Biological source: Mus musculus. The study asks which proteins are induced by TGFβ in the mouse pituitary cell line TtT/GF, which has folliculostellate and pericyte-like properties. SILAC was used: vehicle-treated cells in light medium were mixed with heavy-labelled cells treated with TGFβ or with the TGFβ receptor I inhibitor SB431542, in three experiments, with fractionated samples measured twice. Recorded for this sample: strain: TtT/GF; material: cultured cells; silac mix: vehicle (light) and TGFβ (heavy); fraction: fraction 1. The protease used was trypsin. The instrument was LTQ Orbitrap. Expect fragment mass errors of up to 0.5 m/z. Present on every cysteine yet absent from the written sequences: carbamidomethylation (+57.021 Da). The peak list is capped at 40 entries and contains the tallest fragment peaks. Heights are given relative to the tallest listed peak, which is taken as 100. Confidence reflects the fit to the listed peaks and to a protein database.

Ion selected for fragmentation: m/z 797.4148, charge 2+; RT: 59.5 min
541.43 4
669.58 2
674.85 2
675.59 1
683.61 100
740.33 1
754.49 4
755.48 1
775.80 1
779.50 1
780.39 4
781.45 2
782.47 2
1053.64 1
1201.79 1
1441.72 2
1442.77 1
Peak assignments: 669.58 = y5+; 1053.64 = b9+; 1441.72 = b12+; 683.61 = y11++ or b6+; 1442.77 = b12+ iso1
ID: DIPNENELQFQIK[Label:13C(6)], 0.99
Modified residues: a heavy SILAC label on K13; Calculated mass: 1592.8142 Da; Precursor mass error: +0.6 ppm; Explained intensity: 80%; Backbone bonds with an ion: 3 of 12; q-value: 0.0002; Organism: Mus musculus; Observed mass: 1592.815 Da